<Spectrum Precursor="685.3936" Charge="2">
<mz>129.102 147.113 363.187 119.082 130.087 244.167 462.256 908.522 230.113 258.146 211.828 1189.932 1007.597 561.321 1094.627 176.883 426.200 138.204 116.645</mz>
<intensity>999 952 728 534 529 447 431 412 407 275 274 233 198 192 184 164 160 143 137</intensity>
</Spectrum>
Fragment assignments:
147.113,y1 +K
363.187,y3 +SE
462.256,y4 +V
561.321,y5 +V
908.522,b8
1007.597,b9 +V
1094.627,b10 +S
129.102,y1-H2O
130.087,y1-NH3
258.146,y2-H2O
Likeliest peptide: RTSHITIVVSEK
Match probability: 90%
PTMs: none; Formula: C59H104N18O19; Theoretical neutral mass: 1368.7725 Da; Error: +0.1 ppm; Cleavages seen: 5 of 11; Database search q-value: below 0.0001; Taxon: Bacillus subtilis; Neutral mass: 1368.773 Da; Order not shown by the fragments: R1-I7

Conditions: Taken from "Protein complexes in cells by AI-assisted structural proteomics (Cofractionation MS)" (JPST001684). The sample derives from Bacillus subtilis subsp. subtilis str. 168. Recorded for this sample: strain: 168. Proteins were cut into peptides with trypsin. Measurements were performed with Q Exactive as the instrument.